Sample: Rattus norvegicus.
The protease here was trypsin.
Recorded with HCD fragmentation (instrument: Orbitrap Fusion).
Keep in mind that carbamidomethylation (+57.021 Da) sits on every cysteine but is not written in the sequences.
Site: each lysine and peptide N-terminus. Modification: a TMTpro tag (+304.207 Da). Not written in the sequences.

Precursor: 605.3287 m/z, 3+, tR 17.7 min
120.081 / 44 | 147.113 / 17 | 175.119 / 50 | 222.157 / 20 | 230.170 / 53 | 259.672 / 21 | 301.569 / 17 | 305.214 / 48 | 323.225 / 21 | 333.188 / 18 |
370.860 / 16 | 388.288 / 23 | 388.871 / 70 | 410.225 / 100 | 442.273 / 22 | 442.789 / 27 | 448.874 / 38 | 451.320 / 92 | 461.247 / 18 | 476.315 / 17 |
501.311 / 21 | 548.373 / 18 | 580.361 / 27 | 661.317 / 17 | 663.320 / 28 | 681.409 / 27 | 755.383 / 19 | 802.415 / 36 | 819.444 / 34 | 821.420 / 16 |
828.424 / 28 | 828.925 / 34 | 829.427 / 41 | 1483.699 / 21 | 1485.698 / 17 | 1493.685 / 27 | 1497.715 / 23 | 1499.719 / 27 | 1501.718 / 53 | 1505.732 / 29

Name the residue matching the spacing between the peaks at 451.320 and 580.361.
The residue mass of glutamate (E) is 129.043, which matches the gap of 129.041.

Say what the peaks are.
451.320	y1
580.361	y2
681.409	y3
370.860	y7^3
259.672	b2^2
819.444	b4
410.225	b4^2
501.311	b2-NH3
802.415	b4-NH3
305.214	whole tag

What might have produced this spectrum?
GRWDEANTEK
Conf.: 99%